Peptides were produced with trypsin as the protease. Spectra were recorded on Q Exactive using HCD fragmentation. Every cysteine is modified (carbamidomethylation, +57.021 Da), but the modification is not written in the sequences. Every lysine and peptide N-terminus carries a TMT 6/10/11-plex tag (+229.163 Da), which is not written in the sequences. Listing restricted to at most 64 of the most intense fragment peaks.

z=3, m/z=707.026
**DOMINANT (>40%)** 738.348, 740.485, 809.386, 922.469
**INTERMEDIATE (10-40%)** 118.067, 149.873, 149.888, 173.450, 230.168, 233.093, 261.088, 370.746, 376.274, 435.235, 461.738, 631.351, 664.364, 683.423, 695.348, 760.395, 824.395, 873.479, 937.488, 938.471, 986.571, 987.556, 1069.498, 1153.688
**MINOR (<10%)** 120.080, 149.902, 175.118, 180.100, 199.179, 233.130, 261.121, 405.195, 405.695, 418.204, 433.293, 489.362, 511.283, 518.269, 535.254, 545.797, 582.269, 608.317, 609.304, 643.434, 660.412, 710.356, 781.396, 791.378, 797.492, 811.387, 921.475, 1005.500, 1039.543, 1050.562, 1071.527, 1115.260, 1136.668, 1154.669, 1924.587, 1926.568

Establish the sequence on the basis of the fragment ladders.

The neutral mass calculated from the precursor m/z 707.026 and charge 3+ is 2118.056 Da.

Stepping through the y ions from the C-terminus, beginning from water plus a proton (19.018):
y1 175.118: +156.100 = R
y3 435.235: +260.117 = possibly L/I + M(+15.99), or P + Y (order not shown)
y4 582.269: +147.034 = M(+15.99)
y5 695.348: +113.079 = L/I
y6 824.395: +129.047 = E
y7 937.488: +113.093 = L/I
y8 1050.562: +113.074 = L/I
Spacing between the final y ion and MH+: 1068.50 = an unassigned stretch

b series, read from the N-terminus, starting from a proton (1.007):
b(n) 609.304: +608.297 = an unassigned stretch
b(n) 738.348: +129.044 = E
b(n) 809.386: +71.038 = A
b(n) 922.469: +113.083 = L/I
b(n) 1069.498: +147.029 = M(+15.99)

What the steps support is <gap 608.297>EALM[Oxidation]LLELM[Oxidation]<gap 260.117>R; they leave the rest open. Read L as L or I.

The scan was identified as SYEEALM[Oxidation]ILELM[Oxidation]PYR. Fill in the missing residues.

[TMT6plex]-SYE weighs 608.301, for the gap of 608.297.
PY weighs 260.116, for the gap of 260.117.
Whole peptide: calculated 2118.058 Da, measured 2118.056.

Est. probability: 99%
Peak identities: 809.386: b5+; 738.348: b4+; 922.469: b6+; 873.479: y7-CH4SO+; 1069.498: b7+; 760.395: y6-CH4SO+; 937.488: y7+; 824.395: y6+; 435.235: y3+; 631.351: y5-CH4SO+; 695.348: y5+; 230.168: cleaved tag; 175.118: y1+; 710.356: a4+; 1050.562: y8+; 582.269: y4+; 418.204: y3-NH3+; 781.396: a5+; 1005.500: b7-CH4SO+; 609.304: b3+; 518.269: y4-CH4SO+; 791.378: b5-H2O+